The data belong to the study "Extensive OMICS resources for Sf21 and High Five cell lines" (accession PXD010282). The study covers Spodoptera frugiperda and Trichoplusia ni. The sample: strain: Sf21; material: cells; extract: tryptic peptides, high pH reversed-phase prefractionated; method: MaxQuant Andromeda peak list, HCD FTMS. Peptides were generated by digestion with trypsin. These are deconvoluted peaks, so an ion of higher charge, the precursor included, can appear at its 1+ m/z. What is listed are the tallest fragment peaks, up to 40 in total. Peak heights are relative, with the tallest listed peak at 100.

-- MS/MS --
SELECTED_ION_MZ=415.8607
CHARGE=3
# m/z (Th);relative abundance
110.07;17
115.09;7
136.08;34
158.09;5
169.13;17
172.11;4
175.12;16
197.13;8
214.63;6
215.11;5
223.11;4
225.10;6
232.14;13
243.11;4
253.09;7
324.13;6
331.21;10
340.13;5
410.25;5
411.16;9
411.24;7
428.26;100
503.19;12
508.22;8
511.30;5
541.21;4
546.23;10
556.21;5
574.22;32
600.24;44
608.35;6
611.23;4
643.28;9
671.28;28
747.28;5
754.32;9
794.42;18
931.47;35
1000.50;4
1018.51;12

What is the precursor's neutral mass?
A neutral mass of 1244.560 Da follows from (m/z − 1.00728) × 3.

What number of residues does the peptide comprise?
11 amino acid residues.

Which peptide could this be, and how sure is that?
YSHDAPM[Oxidation]PVGR
Probability: 0.99

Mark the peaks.
110.07,H immonium
136.08,Y immonium
158.09,y1-NH3
169.13,int PV-CO
175.12,y1
197.13,int PV
214.63,y4++
215.11,y2-NH3
223.11,a2
225.10,int SH
232.14,y2
253.09,int HD
324.13,int HDA
331.21,y3
340.13,int SHD
410.25,y4-H2O
411.16,int SHDA
411.24,y4-NH3
428.26,y4
503.19,b4
511.30,y5-CH4SO
546.23,a5
556.21,b5-H2O
574.22,b5
608.35,y6-CH4SO
643.28,a6
671.28,b6
754.32,b7-CH4SO
794.42,y8-CH4SO
931.47,y9-CH4SO
1018.51,y10-CH4SO

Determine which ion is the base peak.
That peak, m/z 428.26, is y4: the last 4 residues (PVGR), charge 1+.